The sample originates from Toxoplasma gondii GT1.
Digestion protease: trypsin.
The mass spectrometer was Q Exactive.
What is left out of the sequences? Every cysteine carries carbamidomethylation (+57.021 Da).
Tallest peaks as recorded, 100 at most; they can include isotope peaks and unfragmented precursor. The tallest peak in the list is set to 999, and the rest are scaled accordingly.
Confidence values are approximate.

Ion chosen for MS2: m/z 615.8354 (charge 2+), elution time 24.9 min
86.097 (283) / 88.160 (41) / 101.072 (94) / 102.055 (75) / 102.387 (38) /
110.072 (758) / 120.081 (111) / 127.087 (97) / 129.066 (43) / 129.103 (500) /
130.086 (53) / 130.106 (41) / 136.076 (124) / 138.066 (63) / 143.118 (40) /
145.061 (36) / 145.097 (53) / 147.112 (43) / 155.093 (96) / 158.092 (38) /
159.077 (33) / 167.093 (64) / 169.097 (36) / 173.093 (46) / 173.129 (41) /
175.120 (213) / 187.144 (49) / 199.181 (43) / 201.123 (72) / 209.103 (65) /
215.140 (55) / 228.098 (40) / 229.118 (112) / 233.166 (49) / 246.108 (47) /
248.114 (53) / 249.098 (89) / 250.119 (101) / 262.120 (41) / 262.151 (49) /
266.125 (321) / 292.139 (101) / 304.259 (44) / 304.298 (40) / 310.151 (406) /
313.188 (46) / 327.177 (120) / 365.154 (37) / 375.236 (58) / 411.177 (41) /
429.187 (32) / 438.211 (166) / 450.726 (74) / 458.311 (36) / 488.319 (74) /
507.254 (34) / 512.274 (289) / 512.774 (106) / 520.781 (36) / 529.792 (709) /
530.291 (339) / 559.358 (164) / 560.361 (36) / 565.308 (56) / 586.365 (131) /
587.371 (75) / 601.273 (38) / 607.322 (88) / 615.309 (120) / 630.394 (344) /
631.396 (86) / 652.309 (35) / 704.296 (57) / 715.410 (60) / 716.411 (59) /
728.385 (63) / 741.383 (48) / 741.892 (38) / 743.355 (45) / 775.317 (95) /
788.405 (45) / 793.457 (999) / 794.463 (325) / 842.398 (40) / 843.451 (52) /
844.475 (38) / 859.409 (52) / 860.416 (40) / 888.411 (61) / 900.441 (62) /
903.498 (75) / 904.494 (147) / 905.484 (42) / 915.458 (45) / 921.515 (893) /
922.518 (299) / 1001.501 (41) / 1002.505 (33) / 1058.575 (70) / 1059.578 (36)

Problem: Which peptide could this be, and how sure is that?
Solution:
1. TAHQYAALLSR (99%)

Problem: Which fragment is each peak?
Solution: immonium L/I = 86.097, immonium Q = 101.072, immonium H = 110.072, immonium Y = 136.076, a2 = 145.097, y1-NH3 = 158.092, b2 = 173.093, int(LS-CO) = 173.129, y1 = 175.120, int(LS) = 201.123, int(AH) = 209.103, y2 = 262.151, int(HQ) = 266.125, b3-H2O = 292.139, b3 = 310.151, y3 = 375.236, int(HQY) = 429.187, b4 = 438.211, y4 = 488.319, y9-H2O++ = 520.781, y9++ = 529.792, y9++ isotope = 530.291, y5 = 559.358, y5 isotope = 560.361, y10++ = 565.308, b5 = 601.273, precursor-NH3++ = 607.322, y6 = 630.394, y6 isotope = 631.396, b7 = 743.355, y7 = 793.457, y7 isotope = 794.463, y8-H2O = 903.498, y8-NH3 = 904.494, y8 = 921.515, y8 isotope = 922.518, y9 = 1058.575, y9 isotope = 1059.578

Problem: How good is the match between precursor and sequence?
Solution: The computed m/z is 615.8331; the error is therefore +3.7 ppm.

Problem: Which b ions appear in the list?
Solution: b2, b3, b4, b5 and b7.

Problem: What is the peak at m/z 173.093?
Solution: m/z 173.093 is b2: the first 2 residues (TA), charge 1+.